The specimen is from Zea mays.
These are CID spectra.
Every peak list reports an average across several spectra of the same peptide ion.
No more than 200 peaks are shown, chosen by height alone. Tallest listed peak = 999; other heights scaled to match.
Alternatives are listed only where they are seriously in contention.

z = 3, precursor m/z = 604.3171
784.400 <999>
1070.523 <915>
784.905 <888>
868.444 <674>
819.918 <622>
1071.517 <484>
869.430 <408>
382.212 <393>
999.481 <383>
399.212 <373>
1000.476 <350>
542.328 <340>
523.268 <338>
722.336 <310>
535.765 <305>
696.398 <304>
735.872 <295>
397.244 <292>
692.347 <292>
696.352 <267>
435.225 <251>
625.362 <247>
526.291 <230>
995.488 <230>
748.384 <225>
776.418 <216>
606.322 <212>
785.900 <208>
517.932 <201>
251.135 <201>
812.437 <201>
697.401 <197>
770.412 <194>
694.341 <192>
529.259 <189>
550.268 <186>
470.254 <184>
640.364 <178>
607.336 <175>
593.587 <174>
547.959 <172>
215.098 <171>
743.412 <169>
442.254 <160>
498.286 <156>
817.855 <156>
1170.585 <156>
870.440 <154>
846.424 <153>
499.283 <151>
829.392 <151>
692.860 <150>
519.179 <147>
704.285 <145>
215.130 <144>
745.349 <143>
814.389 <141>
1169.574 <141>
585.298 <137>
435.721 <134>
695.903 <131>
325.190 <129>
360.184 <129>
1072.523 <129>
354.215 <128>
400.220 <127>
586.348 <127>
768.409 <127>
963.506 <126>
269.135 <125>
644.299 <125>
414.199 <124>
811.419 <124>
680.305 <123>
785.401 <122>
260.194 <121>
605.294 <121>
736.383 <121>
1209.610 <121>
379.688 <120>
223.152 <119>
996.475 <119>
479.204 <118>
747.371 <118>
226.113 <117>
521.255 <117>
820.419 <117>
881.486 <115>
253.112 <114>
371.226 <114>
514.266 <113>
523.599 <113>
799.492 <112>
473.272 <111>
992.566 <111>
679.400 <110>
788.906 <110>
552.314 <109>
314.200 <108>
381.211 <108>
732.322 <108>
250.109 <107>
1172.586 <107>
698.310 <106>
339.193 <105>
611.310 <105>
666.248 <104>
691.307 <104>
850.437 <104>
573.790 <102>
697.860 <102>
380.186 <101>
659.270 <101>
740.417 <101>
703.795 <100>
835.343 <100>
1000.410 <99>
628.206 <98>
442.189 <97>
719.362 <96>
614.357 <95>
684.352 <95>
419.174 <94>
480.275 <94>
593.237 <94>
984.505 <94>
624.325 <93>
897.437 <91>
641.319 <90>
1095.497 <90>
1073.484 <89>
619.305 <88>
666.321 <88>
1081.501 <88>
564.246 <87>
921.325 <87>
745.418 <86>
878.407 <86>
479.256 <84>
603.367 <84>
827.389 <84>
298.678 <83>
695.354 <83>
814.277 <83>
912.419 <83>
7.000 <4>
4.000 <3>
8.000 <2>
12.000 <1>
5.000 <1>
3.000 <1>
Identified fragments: 226.113 [b3-18], 260.194 [y2], 314.200 [int. TLV], 380.186 [int. EHL], 397.244 [y3], 479.256 [int. VEHL], 498.286 [int. PSTLV], 523.268 [y15^3+], 523.599 [y15^3+ iso1], 526.291 [y4], 529.259 [b6], 535.765 [y10^2+], 585.298 [y11^2+], 607.336 [y5-18], 624.325 [b7-18], 625.362 [y5], 692.347 [y13^2+], 692.860 [y13^2+ iso1], 696.398 [y6], 697.401 [y6 iso1], 735.872 [y14^2+], 736.383 [y14^2+ iso1], 784.400 [y15^2+], 784.905 [y15^2+ iso1], 785.401 [y15^2+ iso2], 785.900 [y15^2+ iso3], 811.419 [y7], 812.437 [b9], 819.918 [y16^2+], 820.419 [y16^2+ iso1], 850.437 [y8-18], 868.444 [y8], 999.481 [y9], 1000.476 [y9 iso1], 1070.523 [y10], 1071.517 [y10 iso1], 1072.523 [y10 iso2], 1169.574 [y11], 1170.585 [y11 iso1]
Ranking:
  ATAPSTLVAMGDAVEHLK 0.99
Calculated monoisotopic mass: 1809.9295 Da
Cleavages seen: 15 of 17
Stretches of unproven order: A1-T2, L17-K18